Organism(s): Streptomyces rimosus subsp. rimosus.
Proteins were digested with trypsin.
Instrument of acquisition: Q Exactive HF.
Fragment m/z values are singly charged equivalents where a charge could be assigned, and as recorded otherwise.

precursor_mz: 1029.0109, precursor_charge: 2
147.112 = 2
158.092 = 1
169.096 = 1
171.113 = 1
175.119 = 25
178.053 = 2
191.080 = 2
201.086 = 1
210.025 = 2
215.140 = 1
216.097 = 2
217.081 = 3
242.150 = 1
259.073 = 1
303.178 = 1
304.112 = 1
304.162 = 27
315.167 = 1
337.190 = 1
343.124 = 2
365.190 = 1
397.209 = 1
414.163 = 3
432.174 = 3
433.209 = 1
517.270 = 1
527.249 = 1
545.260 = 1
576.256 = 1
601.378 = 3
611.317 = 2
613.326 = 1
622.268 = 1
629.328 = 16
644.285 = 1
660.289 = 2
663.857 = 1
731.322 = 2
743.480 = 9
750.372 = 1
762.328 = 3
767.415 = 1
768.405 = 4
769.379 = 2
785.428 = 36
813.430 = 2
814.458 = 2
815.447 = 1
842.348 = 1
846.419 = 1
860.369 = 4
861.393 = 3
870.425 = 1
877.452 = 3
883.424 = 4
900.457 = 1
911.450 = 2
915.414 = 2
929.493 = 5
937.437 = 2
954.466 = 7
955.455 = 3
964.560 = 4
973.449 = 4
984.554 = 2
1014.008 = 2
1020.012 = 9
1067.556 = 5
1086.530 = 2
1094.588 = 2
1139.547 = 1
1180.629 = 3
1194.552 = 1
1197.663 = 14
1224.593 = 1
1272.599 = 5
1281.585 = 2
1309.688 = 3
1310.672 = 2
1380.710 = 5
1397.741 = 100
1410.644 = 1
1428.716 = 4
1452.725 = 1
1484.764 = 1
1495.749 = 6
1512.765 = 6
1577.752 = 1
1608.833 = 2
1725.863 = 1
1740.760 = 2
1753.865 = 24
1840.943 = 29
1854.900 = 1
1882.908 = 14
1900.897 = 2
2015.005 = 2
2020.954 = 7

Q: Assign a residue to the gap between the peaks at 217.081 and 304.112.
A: Gap 87.031: serine (S), residue mass 87.032.

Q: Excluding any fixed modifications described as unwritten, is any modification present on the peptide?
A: None to report.

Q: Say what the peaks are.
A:
| m/z | ion |
|---|---|
| 1397.741 | y12 |
| 785.428 | y6 |
| 1840.943 | y17 |
| 304.162 | y2 |
| 175.119 | y1 |
| 1753.865 | b17 |
| 629.328 | y5 |
| 1197.663 | y10 |
| 1882.908 | b18 |
| 1020.012 | precursor-H2O 2+ |
| 954.466 | y8-NH3 |
| 1495.749 | y13-NH3 |
| 1512.765 | y13 |
| 1272.599 | b13 |
| 1380.710 | y12-NH3 |
| 1067.556 | y9-NH3 |
| 973.449 | b10 |
| 883.424 | y7-NH3 |
| 860.369 | b9 |
| 768.405 | y6-NH3 |
| 414.163 | b5-H2O |
| 1180.629 | y10-NH3 |
| 1309.688 | y11-NH3 |
| 432.174 | b5 |
| 877.452 | y16 2+ |
| 217.081 | b2 |
| 216.097 | int(SGA) |
| 1608.833 | y14-NH3 |
| 660.289 | b7 |
| 611.317 | y5-H2O |
| 731.322 | b8 |
| 1086.530 | b11 |
| 343.124 | b4-H2O |
| 813.430 | y14 2+ |
| 158.092 | y1-NH3 |
| 900.457 | y7 |
| 767.415 | y6-H2O |
| 545.260 | b6 |
| 842.348 | b9-H2O |
| 433.209 | y3 |
| 1725.863 | a17 |
| 201.086 | int(AE) |
| 527.249 | b6-H2O |
| 663.857 | y11 2+ |
| 304.112 | b3 |
| 242.150 | int(GAL) |

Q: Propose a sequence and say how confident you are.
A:
* SESGALDAELLADRPVEER (high)

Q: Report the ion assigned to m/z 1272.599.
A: The annotation at m/z 1272.599 is b13, which stands for the first 13 residues (SESGALDAELLAD), charge 1+.

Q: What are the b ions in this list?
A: b2, b3, b5, b6, b7, b8, b9, b10, b11, b13, b17 and b18.

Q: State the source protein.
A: Molecular chaperone Hsp90 (SRIMR7_16025, A0ABY3Z5E6), residues 272 to 290.